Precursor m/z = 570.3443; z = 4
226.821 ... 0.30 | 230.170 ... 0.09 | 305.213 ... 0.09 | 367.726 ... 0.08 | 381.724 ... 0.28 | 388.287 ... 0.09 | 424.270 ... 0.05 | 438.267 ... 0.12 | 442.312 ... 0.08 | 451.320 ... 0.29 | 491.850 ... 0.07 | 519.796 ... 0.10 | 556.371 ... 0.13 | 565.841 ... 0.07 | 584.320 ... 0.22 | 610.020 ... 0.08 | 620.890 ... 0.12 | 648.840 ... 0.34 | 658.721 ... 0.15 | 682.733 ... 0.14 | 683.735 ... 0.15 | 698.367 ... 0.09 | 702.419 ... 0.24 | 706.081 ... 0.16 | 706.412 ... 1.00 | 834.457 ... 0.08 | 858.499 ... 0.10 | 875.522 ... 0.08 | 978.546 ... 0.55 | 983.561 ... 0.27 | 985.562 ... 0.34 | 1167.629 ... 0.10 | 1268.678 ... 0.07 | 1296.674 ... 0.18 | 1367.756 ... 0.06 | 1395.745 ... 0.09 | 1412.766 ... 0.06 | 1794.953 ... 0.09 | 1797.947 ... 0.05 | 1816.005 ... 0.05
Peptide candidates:
- (+304.21)-RATEIYEEVK(+304.21)K(+304.21), 0.99
Mods: a TMTpro tag on the N-terminus, a TMTpro tag on K10 and a TMTpro tag on K11; Formula: C84[13C]21H175N19[15N]6O29; Explained intensity: 44%; Backbone bonds with an ion: 7 of 10; Observed mass: 2277.348 Da; Order taken from the database: R1-E4
Marked peaks: 305.213 [intact tag], 381.724 [b4++], 438.267 [b5++], 442.312 [y2++], 451.320 [y1], 491.850 [y3++], 519.796 [b6++], 556.371 [y4++], 565.841 [parent-H2O++++], 584.320 [b7++], 610.020 [b10+++], 620.890 [y5++], 648.840 [b8++], 698.367 [b9++], 702.419 [y6++], 858.499 [b5-NH3], 875.522 [b5], 1167.629 [b7], 1268.678 [a8], 1296.674 [b8], 1395.745 [b9]

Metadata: The sample was sourced from Bdellovibrio bacteriovorus HD100. Recorded for this sample: strain: HD100 and K-12 MG1655; material: cell pellet; genotype: wild type; medium: Ca/HEPES buffer. Cleavage enzyme: trypsin. Which instrument? Orbitrap Fusion Lumos.